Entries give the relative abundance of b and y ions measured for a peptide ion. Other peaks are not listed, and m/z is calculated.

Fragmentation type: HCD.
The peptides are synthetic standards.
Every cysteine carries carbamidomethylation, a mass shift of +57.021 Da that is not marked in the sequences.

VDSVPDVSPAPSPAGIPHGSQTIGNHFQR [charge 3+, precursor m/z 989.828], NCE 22
175.1190 (1) "y1"
215.1026 (7) "b2"
302.1347 (25) "b3"
303.1775 (1) "y2"
401.2031 (22) "b4"
450.2459 (1) "y3"
498.2558 (3) "b5"
587.3049 (1) "y4"
613.2828 (9) "b6"
712.3512 (12) "b7"
739.8660 (13) "y13^2"
758.3693 (2) "y6"
799.3832 (10) "b8"
824.9188 (3) "y15^2"
908.9637 (6) "y17^2"
952.4797 (1) "y18^2"
967.4731 (3) "b10"
972.5010 (2) "y8"
1001.0061 (26) "y19^2"
1036.5247 (5) "y20^2"
1085.0510 (79) "y21^2"
1128.5670 (68) "y22^2"
1178.1013 (8) "y23^2"
1235.6147 (5) "y24^2"
1244.6130 (2) "y11"
1284.1411 (100) "y25^2"
1377.1913 (1) "y27^2"
1478.7247 (4) "y13"
1489.7533 (1) "b16"

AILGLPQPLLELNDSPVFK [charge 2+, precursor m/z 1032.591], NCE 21
147.1128 (2) "y1"
185.1284 (3) "b2"
294.1812 (5) "y2"
298.2125 (4) "b3"
355.2340 (63) "b4"
468.3181 (87) "b5"
490.3024 (11) "y4"
565.3708 (3) "b6"
577.3344 (7) "y5"
686.3796 (3) "y12^2"
692.3614 (2) "y6"
693.4294 (18) "b7"
798.9352 (100) "y14^2"
806.4043 (4) "y7"
855.4772 (8) "y15^2"
883.9880 (14) "y16^2"
903.5662 (4) "b9"
919.4883 (5) "y8"
940.5300 (16) "y17^2"
1016.6503 (5) "b10"
1048.5310 (8) "y9"
1145.6929 (2) "b11"
1161.6150 (4) "y10"
1258.7770 (2) "b12"
1371.7518 (28) "y12"
1487.8468 (3) "b14"
1499.8104 (2) "y13"
1574.8788 (2) "b15"
1596.8632 (78) "y14"
1766.9688 (1) "y16"

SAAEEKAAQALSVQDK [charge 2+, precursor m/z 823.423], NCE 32
147.1128 (23) "y1"
159.0764 (37) "b2"
230.1135 (46) "b3"
262.1397 (51) "y2"
359.1561 (40) "b4"
390.1983 (52) "y3"
443.7169 (3) "b9^2"
479.2354 (8) "b10^2"
488.1987 (33) "b5"
489.2667 (32) "y4"
535.7775 (2) "b11^2"
576.2988 (78) "y5"
579.2935 (6) "b12^2"
579.8275 (26) "y11^2"
616.2937 (14) "b6"
644.3488 (19) "y12^2"
687.3308 (52) "b7"
689.3828 (36) "y6"
708.8701 (14) "y13^2"
744.3887 (29) "y14^2"
758.3679 (30) "b8"
760.4199 (49) "y7"
779.9072 (5) "y15^2"
886.4265 (18) "b9"
888.4785 (31) "y8"
957.4636 (21) "b10"
959.5156 (75) "y9"
1030.5527 (100) "y10"
1070.5476 (16) "b11"
1157.5797 (10) "b12"
1158.6477 (41) "y11"
1256.6481 (8) "b13"
1287.6903 (20) "y12"
1384.7067 (5) "b14"
1416.7329 (7) "y13"
1487.7700 (4) "y14"
1499.7336 (7) "b15"

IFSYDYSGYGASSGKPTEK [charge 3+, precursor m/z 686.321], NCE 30
147.1128 (16) "y1"
261.1598 (86) "b2"
276.1554 (8) "y2"
348.1918 (19) "b3"
373.7058 (4) "y7^2"
377.2031 (6) "y3"
417.2218 (7) "y8^2"
452.7404 (6) "y9^2"
474.2558 (88) "y4"
481.2511 (11) "y10^2"
562.7828 (9) "y11^2"
591.2935 (22) "y12^2"
602.3508 (4) "y5"
634.8095 (34) "y13^2"
659.3723 (16) "y6"
716.3412 (44) "y14^2"
746.4043 (24) "y7"
773.8546 (49) "y15^2"
833.4363 (45) "y8"
855.3863 (29) "y16^2"
898.9023 (100) "y17^2"
904.4734 (18) "y9"
933.3989 (3) "b8"
961.4949 (63) "y10"
972.4365 (25) "y18^2"
1124.5582 (14) "y11"
1181.5797 (29) "y12"
1268.6117 (30) "y13"
1431.6750 (6) "y14"
1546.7020 (6) "y15"

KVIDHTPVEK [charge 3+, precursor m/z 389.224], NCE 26
147.1128 (24) "y1"
228.1707 (2) "b2"
236.6419 (21) "y4^2"
276.1554 (24) "y2"
287.1658 (9) "y5^2"
297.1739 (29) "b5^2"
341.2547 (1) "b3"
347.6978 (21) "b6^2"
355.6952 (12) "y6^2"
375.2238 (11) "y3"
396.2242 (2) "b7^2"
413.2087 (12) "y7^2"
445.7584 (5) "b8^2"
456.2816 (15) "b4"
469.7507 (29) "y8^2"
472.2766 (100) "y4"
510.2797 (44) "b9^2"
519.2849 (39) "y9^2"
573.3243 (21) "y5"
593.3406 (22) "b5"
694.3882 (5) "b6"
710.3832 (3) "y6"
890.5094 (1) "b8"
938.4942 (1) "y8"

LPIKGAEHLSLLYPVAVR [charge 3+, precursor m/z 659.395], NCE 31
175.1190 (19) "y1"
211.1441 (26) "b2"
271.1765 (12) "y5^2"
324.2282 (7) "b3"
345.2245 (5) "y3"
352.7081 (2) "y6^2"
423.7452 (39) "b8^2"
444.2929 (6) "y4"
452.3231 (2) "b4"
480.2873 (16) "b9^2"
523.8033 (51) "b10^2"
541.3456 (100) "y5"
580.3453 (37) "b11^2"
636.8873 (24) "b12^2"
704.4090 (72) "y6"
709.4243 (8) "b7"
718.4190 (5) "b13^2"
762.9303 (7) "y14^2"
817.4930 (46) "y7"
826.9778 (19) "y15^2"
846.4832 (19) "b8"
883.5198 (9) "y16^2"
930.5771 (20) "y8"
932.0462 (3) "y17^2"
1017.6091 (48) "y9"
1046.5994 (2) "b10"
1130.6932 (8) "y10"
1159.6833 (2) "b11"

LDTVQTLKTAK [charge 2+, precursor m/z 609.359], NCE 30
147.1128 (93) "y1"
218.1499 (27) "y2"
229.1183 (67) "b2"
319.1976 (27) "y3"
330.1660 (50) "b3"
395.2451 (12) "y7^2"
429.2344 (10) "b4"
447.2926 (14) "y4"
495.3031 (68) "y9^2"
552.8166 (34) "y10^2"
560.3766 (11) "y5"
661.4243 (60) "y6"
789.4828 (100) "y7"
888.5513 (36) "y8"
1104.6259 (27) "y10"

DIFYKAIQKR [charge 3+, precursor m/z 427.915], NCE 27
175.1190 (4) "y1"
229.1183 (7) "b2"
272.6819 (1) "y4^2"
303.2139 (2) "y2"
308.2005 (1) "y5^2"
372.2480 (17) "y6^2"
376.1867 (1) "b3"
431.2725 (6) "y3"
453.7796 (22) "y7^2"
527.3138 (100) "y8^2"
544.3566 (7) "y4"
583.8558 (1) "y9^2"
615.3937 (22) "y5"
738.3821 (1) "b6"
743.4886 (14) "y6"
906.5519 (1) "y7"

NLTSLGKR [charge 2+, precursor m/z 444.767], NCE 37
175.1190 (31) "y1"
228.1343 (15) "b2"
237.1634 (1) "y4^2"
280.6794 (4) "y5^2"
303.2139 (2) "y2"
329.1819 (2) "b3"
331.2032 (3) "y6^2"
360.2354 (18) "y3"
387.7452 (1) "y7^2"
473.3195 (17) "y4"
560.3515 (50) "y5"
661.3992 (100) "y6"
774.4832 (4) "y7"

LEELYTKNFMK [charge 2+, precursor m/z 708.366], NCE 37
147.1128 (21) "y1"
243.1339 (100) "b2"
278.1533 (16) "y2"
372.1765 (41) "b3"
384.7073 (1) "y6^2"
425.2217 (14) "y3"
466.2390 (4) "y7^2"
485.2606 (4) "b4"
522.7809 (3) "y8^2"
539.2646 (27) "y4"
587.3022 (1) "y9^2"
648.3239 (1) "b5"
667.3596 (16) "y5"
749.3716 (5) "b6"
768.4073 (30) "y6"
931.4706 (28) "y7"
991.5095 (3) "b8"
1044.5547 (9) "y8"
1138.5779 (1) "b9"
1173.5973 (7) "y9"
1302.6399 (2) "y10"

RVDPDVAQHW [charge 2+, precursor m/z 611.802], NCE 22
205.0972 (7) "y1"
256.1768 (1) "b2"
342.1561 (39) "y2"
371.2037 (58) "b3"
377.1981 (4) "b7^2"
470.2146 (4) "y3"
509.7569 (100) "b9^2"
541.2518 (8) "y4"
583.2834 (27) "b5"
640.3202 (17) "y5"
682.3519 (10) "b6"
753.3890 (10) "b7"
852.3999 (48) "y7"
881.4476 (72) "b8"
1018.5065 (10) "b9"